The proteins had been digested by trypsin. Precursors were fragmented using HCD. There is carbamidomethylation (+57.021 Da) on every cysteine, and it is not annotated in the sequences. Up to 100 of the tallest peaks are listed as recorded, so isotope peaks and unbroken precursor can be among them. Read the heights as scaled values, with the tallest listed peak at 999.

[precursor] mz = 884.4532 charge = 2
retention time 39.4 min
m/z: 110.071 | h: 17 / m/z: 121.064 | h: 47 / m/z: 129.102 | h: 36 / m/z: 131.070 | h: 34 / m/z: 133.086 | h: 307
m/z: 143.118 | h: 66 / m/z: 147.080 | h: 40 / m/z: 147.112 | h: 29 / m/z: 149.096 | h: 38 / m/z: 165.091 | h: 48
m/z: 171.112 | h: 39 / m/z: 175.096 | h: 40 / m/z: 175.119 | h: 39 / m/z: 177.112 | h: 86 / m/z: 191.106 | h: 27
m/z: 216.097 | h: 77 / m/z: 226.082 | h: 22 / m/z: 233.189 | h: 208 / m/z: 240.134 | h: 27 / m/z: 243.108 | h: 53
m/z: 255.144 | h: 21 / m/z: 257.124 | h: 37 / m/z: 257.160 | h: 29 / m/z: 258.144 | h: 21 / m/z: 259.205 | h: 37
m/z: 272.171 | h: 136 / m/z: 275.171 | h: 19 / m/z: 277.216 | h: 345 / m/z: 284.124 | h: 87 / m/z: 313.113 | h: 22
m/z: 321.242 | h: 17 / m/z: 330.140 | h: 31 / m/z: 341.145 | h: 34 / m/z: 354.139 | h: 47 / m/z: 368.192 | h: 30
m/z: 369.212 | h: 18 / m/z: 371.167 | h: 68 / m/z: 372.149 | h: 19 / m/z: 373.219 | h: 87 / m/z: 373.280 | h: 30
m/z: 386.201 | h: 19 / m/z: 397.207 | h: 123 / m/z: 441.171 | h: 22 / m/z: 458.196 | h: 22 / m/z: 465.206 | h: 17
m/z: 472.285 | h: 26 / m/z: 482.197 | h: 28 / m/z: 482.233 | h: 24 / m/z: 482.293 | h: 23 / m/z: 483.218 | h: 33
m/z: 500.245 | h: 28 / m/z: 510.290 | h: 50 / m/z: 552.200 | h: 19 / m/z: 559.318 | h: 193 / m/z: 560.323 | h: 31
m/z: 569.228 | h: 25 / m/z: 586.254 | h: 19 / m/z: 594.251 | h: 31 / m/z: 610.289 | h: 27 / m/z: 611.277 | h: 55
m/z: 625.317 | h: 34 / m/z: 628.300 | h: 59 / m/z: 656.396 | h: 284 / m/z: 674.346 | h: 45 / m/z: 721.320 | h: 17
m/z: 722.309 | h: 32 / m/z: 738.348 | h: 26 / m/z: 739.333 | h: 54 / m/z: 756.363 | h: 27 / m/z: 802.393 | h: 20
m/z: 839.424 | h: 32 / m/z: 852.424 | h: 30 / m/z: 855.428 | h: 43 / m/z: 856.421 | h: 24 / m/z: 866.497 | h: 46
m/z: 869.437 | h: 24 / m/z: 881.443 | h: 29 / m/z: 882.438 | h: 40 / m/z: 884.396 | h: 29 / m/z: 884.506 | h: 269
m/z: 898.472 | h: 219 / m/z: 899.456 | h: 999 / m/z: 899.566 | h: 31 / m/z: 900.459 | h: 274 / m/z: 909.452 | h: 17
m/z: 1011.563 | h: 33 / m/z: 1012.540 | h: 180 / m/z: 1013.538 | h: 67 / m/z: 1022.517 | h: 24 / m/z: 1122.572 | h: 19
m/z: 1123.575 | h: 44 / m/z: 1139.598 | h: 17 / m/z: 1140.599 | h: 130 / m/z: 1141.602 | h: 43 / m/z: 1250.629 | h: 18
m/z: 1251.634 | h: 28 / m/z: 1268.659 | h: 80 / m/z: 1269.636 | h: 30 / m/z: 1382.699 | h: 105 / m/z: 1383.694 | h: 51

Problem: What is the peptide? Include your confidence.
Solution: GLSQNQQIPQN(deam)SVTPR
Estimated confidence: 98%

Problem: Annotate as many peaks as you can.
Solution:
a2	143.12
b2	171.11
y1	175.12
SQ internal	216.10
b3-H2O	240.13
QN internal	243.11
y2-NH3	255.14
QQ internal	257.12
b3	258.14
y2	272.17
SQN internal	330.14
PQN(deam) internal	341.15
b4-H2O	368.19
QNQ internal	371.17
y3	373.22
b4	386.20
SQNQ internal	458.20
y4	472.29
b5-H2O	482.23
b5-NH3	483.22
b5	500.25
y5	559.32
y5 isotope	560.32
b6-H2O	610.29
b6-NH3	611.28
b6	628.30
y6	674.35
b7-H2O	738.35
b7-NH3	739.33
b7	756.36
b8-NH3	852.42
y8-H2O	881.44
y8	899.46
y8 isotope	900.46
y9	1012.54
y9 isotope	1013.54
y10-NH3	1123.58
y10	1140.60
y10 isotope	1141.60
y11-NH3	1251.63
y11	1268.66
y12	1382.70
y12 isotope	1383.69